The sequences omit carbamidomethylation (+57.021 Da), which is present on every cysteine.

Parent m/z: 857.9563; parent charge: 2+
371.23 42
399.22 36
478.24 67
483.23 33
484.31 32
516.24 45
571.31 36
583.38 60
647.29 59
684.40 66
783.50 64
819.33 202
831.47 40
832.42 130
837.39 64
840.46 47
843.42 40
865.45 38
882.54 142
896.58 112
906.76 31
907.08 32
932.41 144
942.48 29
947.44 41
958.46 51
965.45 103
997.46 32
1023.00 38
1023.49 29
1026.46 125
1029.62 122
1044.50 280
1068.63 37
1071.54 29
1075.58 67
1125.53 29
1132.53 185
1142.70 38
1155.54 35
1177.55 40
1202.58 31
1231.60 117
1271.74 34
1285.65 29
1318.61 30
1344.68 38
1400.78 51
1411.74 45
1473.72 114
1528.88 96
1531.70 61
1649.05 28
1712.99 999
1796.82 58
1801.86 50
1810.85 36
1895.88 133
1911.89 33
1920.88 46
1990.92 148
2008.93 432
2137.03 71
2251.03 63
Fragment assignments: {"y4": 516.24, "y5": 647.29, "y7": 819.33, "y8": 932.41, "y10": 1132.53, "y11": 1231.60, "y12": 1344.68, "y13": 1473.72, "b3": 371.23, "b4": 484.31, "b5": 583.38, "b7": 783.50, "b8": 896.58, "b10": 1068.63, "b13": 1411.74, "LLGD internal": 399.22}
Top candidate: LKEIVSLLGDMPDER
How sure: 0.99
Modifications: none
Chemical formula: C74H127N19O25S
Monoisotopic mass: 1713.8971 Da
Precursor error: +0.5 ppm
Cleavages seen: 9 of 14
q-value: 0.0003
From protein: U5 small nuclear ribonucleoprotein 200 kDa helicase (NEMVEDRAFT_v1g158557, A7RH22)
Position in protein: 153-167
Protein's organism: Nematostella vectensis

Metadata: Derived from Nematostella vectensis. Cleavage enzyme: trypsin. What were the spectra measured on? Q Exactive. Peaks come from MaxQuant's processed lists, in which most multiply charged fragments are given as 1+.